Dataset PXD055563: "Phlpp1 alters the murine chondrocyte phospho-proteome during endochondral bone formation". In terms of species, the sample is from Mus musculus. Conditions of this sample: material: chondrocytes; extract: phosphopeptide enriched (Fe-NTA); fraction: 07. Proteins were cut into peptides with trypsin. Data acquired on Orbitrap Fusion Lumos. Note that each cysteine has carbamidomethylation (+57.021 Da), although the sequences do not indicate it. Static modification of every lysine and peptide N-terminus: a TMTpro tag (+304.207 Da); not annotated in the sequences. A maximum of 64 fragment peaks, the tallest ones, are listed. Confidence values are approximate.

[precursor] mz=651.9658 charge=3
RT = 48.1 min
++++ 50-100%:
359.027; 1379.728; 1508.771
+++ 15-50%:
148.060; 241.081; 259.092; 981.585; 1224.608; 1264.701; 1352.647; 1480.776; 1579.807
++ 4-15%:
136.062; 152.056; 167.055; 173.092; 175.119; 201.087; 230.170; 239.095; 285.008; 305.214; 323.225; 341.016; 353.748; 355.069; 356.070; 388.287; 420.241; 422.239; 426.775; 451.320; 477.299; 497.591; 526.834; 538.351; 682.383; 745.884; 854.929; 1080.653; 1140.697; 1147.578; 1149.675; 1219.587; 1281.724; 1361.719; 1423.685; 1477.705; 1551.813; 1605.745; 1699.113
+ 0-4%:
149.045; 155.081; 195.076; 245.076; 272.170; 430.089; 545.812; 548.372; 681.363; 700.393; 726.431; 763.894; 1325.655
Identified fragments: y1 +E = 148.060, b1 +D = 420.241, b2²⁺ +K = 426.775, b3 +E = 981.585, b4 +V = 1080.653, b7 +S[Phospho]DD = 1477.705, y2-H2O = 259.092, b5-H3PO4 = 1149.675, b6-H3PO4 = 1264.701, b7-H3PO4 = 1379.728, b8-H3PO4 = 1508.771, b9-H3PO4 = 1579.807, b10-H3PO4²⁺ = 854.929, internal-EA-CO = 173.092, internal-EA = 201.087, internal-DE = 245.076, whole tag = 305.214
Candidate: DKEVS[Phospho]DDEAEE
Est. probability: 99%
Calculated mass: 1952.8749 Da
Mass error: +0.3 ppm
Explained intensity: 52%
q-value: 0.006
Residues whose order the peaks leave open: S5-D7, E8-E10